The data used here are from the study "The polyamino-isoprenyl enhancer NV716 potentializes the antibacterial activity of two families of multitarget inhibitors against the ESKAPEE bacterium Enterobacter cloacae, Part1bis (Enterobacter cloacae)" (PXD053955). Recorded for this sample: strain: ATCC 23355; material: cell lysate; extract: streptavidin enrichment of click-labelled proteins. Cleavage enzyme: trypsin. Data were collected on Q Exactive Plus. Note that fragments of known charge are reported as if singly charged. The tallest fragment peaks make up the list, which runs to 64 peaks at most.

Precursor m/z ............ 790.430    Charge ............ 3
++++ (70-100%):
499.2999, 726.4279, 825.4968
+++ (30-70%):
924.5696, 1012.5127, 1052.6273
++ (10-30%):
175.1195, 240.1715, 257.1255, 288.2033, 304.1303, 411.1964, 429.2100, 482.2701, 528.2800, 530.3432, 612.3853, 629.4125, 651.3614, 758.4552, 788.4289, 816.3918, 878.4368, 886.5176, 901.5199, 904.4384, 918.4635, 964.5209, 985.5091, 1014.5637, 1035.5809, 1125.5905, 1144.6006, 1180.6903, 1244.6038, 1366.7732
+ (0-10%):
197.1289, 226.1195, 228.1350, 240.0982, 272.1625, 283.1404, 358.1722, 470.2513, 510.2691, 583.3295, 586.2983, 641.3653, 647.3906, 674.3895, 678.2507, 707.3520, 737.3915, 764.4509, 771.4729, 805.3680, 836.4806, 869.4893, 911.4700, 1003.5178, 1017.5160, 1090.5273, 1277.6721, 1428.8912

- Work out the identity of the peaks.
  [(175.1195, "y1"), (226.1195, "int(PQ)"), (228.1350, "int(QV)"), (240.0982, "b3-NH3"), (257.1255, "b3"), (272.1625, "int(TAV)"), (358.1722, "b4"), (411.1964, "b5-H2O"), (429.2100, "b5"), (482.2701, "y4-NH3"), (499.2999, "y4"), (510.2691, "b6-H2O"), (528.2800, "b6"), (612.3853, "y5"), (641.3653, "b7"), (726.4279, "y6"), (737.3915, "b9-H2O"), (825.4968, "y7"), (924.5696, "y8"), (985.5091, "b11-H2O"), (1003.5178, "b11"), (1052.6273, "y9"), (1180.6903, "y10"), (1366.7732, "y11")]

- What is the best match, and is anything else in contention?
  AGQTAVLGGTFWQQVVNLPQVR, 99%

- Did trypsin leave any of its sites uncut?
  None.

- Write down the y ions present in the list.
  y1, y4, y5, y6, y7, y8, y9, y10 and y11.

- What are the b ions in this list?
  b3, b4, b5, b6, b7 and b11.